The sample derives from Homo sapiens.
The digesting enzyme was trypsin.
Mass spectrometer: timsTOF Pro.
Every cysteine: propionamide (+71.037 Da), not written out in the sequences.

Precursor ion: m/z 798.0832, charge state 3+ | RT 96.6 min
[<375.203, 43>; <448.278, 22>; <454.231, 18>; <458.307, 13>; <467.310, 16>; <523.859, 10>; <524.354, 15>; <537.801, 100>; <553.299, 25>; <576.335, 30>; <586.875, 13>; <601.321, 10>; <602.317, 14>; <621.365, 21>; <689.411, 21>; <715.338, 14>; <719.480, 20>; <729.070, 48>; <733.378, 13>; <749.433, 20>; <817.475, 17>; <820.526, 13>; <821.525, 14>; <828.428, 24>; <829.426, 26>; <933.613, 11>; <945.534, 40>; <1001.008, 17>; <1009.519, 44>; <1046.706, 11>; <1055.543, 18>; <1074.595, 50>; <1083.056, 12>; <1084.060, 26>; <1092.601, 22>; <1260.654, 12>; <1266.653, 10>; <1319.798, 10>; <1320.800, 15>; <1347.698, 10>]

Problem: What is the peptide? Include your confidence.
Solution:
  NLFPENLVQACFQQIQTVTK, 0.99

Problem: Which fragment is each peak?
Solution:
375.20 b3
448.28 y4
454.23 int. PENL
537.80 y9-H2O^2
553.30 int. PENLV
576.34 y5
689.41 y6
715.34 b6
733.38 y12^2
817.48 y7
828.43 b7
829.43 b7+i
945.53 y8
1001.01 y17-NH3^2
1009.52 y17^2
1055.54 b9
1074.60 y9-H2O
1083.06 y18^2
1092.60 y9
1266.65 y10

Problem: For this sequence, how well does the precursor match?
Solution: The expected m/z is 798.0825, making the error +0.9 ppm.

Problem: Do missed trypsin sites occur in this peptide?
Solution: Count: 0.

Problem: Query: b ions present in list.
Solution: b3, b6, b7 and b9.